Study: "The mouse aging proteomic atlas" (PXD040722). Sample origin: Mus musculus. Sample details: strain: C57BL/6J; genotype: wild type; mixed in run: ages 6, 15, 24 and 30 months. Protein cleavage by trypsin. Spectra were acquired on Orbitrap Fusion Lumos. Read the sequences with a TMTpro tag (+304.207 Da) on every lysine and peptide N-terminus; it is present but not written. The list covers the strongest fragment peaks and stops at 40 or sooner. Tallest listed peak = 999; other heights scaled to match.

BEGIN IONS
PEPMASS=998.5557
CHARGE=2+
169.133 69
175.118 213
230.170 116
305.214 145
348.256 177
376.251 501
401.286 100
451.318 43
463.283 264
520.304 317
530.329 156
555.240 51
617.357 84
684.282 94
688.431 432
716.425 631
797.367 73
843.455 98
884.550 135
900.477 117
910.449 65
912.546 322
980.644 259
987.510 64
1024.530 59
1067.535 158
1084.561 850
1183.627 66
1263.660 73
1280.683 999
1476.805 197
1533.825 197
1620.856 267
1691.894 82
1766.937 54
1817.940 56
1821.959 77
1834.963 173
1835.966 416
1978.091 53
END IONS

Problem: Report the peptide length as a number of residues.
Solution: Residue count: 17.

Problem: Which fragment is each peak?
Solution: y(1) +R (175.12), y(3) +LL (401.29), y(4) +E (530.33), y(7) +PSE (843.46), y(8) +G (900.48), y(9) +S (987.51), y(10) +P (1084.56), y(11) +V (1183.63), y(12) +P (1280.68), y(14) +PV (1476.81), y(15) +G (1533.83), y(16) +S (1620.86), b(1) +A (376.25), b(2) +S (463.28), b(3) +G (520.30), b(4) +P (617.36), b(5) +V (716.43), b(7) +PV (912.55), y(10)-NH3 (1067.54), y(12)-NH3 (1263.66), a(1) (348.26), a(5) (688.43), a(7) (884.55), int(PSGPSE) (555.24), cleaved tag (305.21)

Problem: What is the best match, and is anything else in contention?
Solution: ASGPVPVPSGPSEELLR, probability 99%

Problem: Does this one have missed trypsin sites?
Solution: The peptide contains none.

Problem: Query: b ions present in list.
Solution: b1, b2, b3, b4, b5 and b7.

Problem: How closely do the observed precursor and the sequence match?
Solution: We calculate m/z 998.5553, so the error is +0.4 ppm.

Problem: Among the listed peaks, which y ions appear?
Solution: y1, y3, y4, y7, y8, y9, y10, y11, y12, y14, y15 and y16.